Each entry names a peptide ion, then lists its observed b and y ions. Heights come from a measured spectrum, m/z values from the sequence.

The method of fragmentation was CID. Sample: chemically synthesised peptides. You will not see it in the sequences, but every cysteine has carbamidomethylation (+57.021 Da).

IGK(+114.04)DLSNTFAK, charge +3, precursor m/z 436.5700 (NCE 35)
147.113 20 y1
171.113 30 b2
218.150 20 y2
264.642 30 b4 2+
290.658 30 y5 2+
321.184 100 b5 2+
334.174 80 y6 2+
365.218 220 y3
390.716 60 y7 2+
413.251 50 b3
421.722 120 b7 2+
466.266 140 y4
472.246 20 b8 2+
528.278 90 b4
545.780 10 b9 2+
569.299 180 y9 2+
580.309 320 y5
581.299 90 b10 2+
597.809 999 y10 2+
641.362 80 b5
667.341 210 y6
728.394 30 b6
780.425 20 y7
895.452 10 y8

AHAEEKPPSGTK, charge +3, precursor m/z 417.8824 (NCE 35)
147.113 25 y1
196.611 25 y4 2+
209.103 450 b2
245.137 37 y5 2+
248.160 12 y2
269.616 12 b5 2+
280.140 137 b3
293.663 999 y6 2+
305.182 25 y3
333.664 50 b6 2+
357.711 100 y7 2+
382.190 312 b7 2+
392.214 112 y4
409.183 549 b4
422.232 100 y8 2+
430.717 37 b8 2+
474.233 50 b9 2+
486.753 100 y9 2+
489.267 325 y5
502.743 37 b10 2+
522.272 849 y10 2+
538.226 362 b5
553.267 125 b11 2+
586.320 824 y6
590.801 50 y11 2+
666.321 275 b6
714.414 12 y7
843.457 12 y8

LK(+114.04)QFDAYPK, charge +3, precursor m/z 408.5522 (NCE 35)
147.113 120 y1
178.618 10 b2 2+
204.118 20 y3 2+
239.637 90 y4 2+
242.648 50 b3 2+
244.166 260 y2
297.150 100 y5 2+
316.182 170 b4 2+
356.229 220 b2
370.684 410 y6 2+
373.695 999 b5 2+
434.714 240 y7 2+
478.266 759 y4
484.288 190 b3
490.745 140 b7 2+
539.272 180 b8 2+
555.783 519 y8 2+
593.293 350 y5
631.356 80 b4
740.361 50 y6
746.383 50 b5
817.420 20 b6